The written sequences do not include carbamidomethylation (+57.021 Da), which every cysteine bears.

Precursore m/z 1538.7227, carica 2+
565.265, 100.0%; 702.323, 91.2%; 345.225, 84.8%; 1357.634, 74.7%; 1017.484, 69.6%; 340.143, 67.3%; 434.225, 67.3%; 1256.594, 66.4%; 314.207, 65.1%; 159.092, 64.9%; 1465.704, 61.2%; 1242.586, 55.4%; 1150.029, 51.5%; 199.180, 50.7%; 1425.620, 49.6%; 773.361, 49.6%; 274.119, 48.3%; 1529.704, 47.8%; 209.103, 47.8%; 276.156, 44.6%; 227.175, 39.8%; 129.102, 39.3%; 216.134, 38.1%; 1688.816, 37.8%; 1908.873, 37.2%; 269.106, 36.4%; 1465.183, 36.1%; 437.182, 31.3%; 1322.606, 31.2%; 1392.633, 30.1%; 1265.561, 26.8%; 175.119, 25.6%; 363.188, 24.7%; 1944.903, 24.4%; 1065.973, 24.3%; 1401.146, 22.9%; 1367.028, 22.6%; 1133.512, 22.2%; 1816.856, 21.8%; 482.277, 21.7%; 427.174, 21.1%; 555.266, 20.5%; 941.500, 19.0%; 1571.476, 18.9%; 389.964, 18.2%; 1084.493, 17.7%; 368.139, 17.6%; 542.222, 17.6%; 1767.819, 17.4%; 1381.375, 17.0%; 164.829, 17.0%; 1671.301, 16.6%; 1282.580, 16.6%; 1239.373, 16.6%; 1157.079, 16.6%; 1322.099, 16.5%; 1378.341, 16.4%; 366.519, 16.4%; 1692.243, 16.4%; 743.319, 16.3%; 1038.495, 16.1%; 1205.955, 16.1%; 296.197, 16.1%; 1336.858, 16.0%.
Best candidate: LISWYDNEFGYSN(deam)RVVDLMAHMASKE
Reliability: more likely than not, 80%
Alternatives: LISWYDN(deam)EFGYSNRVVDLMAHMASKE (less likely, 5%)
Too few site-determining ions to place the modification firmly.
Protein's organism: Homo sapiens
Assigned peaks, assuming the first:
- 159.092: Imm-W
- 199.180: a2
- 209.103: internal AH
- 216.134: internal SK
- 227.175: b2
- 269.106: internal HM
- 274.119: internal SW
- 276.156: y2
- 296.197: b3-H2O
- 314.207: b3
- 340.143: internal MAH
- 363.188: y3
- 427.174: internal HMAS
- 434.225: y4
- 437.182: internal SWY
- 482.277: b4-H2O
- 565.265: y5
- 702.323: y6
- 773.361: y7
- 1017.484: y9
- 1084.493: y19-NH3++
- 1150.029: y20++
- 1256.594: b21++
- 1322.099: b22++
- 1322.606: b22++ iso1
- 1357.634: b23++
- 1392.633: b24-NH3++
- 1401.146: b24++
- 1425.620: y24++
- 1465.183: b25++
- 1529.704: p-H2O++
- 1688.816: y15
- 1908.873: y17
- 1944.903: b16

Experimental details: Species sampled: Homo sapiens. These are HCD spectra.